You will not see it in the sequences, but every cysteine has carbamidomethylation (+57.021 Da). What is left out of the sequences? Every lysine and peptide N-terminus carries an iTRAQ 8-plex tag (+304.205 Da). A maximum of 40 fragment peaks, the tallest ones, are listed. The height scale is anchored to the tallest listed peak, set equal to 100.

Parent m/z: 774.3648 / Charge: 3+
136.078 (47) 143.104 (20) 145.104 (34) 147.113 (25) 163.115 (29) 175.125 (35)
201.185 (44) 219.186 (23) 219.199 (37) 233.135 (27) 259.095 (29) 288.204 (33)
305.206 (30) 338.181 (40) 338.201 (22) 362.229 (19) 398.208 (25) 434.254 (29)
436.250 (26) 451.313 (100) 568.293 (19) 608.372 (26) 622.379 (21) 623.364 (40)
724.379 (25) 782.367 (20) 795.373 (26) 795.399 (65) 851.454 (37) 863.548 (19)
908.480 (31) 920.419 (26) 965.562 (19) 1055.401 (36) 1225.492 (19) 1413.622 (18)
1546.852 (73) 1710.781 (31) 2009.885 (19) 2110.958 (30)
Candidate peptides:
  MSSNAISTGLGDEDWDYR, probability 0.90
Calculated mass: 2320.0584 Da | Observed mass: 2320.073 Da | Order not shown by the fragments: S2-A5, S7-T8, G9-L10, G11-D16, Y17-R18
Fragment matches: b5 at 795.399, immonium Y at 136.078, y2 at 338.181, y8 at 1055.401, b6 at 908.480, b1 at 436.250, y10 at 1225.492

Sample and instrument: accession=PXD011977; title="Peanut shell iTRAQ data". Origin (species): Arachis hypogaea. Proteomic identification and quantitation of peanut shells under different treatment conditions. Samples were iTRAQ-labelled, pooled into two multiplexed sets, and each set was separated into high-pH reversed-phase fractions analysed by LC-MS/MS. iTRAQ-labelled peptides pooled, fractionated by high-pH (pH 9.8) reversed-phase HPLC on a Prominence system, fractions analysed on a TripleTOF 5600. The sample: run type: fraction series; material: shell; extract: high-pH reversed-phase peptide fraction; itraq channels: mixed treatment conditions. Protease: trypsin. Data acquired on TripleTOF 5600.